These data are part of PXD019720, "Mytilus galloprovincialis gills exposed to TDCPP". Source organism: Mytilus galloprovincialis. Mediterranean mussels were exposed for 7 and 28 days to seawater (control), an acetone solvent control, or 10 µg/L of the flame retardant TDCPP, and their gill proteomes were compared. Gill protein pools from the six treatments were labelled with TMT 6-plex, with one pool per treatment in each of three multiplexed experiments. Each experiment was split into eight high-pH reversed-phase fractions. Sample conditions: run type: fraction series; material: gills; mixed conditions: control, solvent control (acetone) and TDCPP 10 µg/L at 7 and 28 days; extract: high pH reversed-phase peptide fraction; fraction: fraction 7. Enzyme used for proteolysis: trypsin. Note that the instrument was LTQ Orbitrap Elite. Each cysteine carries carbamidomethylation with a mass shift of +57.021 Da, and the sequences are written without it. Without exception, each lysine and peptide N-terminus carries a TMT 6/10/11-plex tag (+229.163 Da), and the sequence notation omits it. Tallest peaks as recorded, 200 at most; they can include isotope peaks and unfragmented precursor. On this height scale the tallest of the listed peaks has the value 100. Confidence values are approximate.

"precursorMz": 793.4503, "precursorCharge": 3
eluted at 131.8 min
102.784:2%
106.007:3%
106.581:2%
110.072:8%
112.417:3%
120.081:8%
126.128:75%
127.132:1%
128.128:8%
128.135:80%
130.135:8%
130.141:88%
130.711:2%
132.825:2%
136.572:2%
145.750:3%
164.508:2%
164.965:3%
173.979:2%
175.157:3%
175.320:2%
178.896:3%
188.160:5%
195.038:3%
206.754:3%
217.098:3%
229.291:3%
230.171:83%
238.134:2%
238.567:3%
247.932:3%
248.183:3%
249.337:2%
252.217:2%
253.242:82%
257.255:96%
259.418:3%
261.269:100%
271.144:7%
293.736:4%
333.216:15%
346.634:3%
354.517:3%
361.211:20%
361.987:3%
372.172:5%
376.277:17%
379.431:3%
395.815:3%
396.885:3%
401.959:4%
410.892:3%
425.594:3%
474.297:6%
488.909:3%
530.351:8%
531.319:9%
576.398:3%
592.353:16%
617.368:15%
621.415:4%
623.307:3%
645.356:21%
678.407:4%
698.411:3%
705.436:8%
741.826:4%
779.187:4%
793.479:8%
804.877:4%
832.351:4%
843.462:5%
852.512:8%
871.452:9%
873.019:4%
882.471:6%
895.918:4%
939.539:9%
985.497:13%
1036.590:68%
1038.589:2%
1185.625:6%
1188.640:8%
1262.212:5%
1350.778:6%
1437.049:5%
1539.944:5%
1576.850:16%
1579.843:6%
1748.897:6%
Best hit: MLGNPENKPSFLSEK
P(correct): 0.99
PTMs: only the fixed ones
Mass error: +0.3 ppm
Cleavages seen: 12 of 14
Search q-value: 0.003
From protein: NCK-associated protein 1 (MGAL_10B018105, A0A8B6H369)
Protein positions: 21-35
Organism: Mytilus galloprovincialis
Observed mass: 2377.329 Da
Cleavage: one end was not made by the enzyme
Annotated peaks:
mz,ion
376.277,y1
592.353,y3
705.436,y4
852.512,y5
939.539,y6
1036.590,y7
361.211,b1
474.297,b2
531.319,b3
645.356,b4
871.452,b6
985.497,b7
333.216,a1
617.368,a4
843.462,a6
120.081,Imm-F
230.171,cleaved tag
126.128,tag reporter
127.132,tag reporter
128.128,tag reporter
128.135,tag reporter
130.135,tag reporter
130.141,tag reporter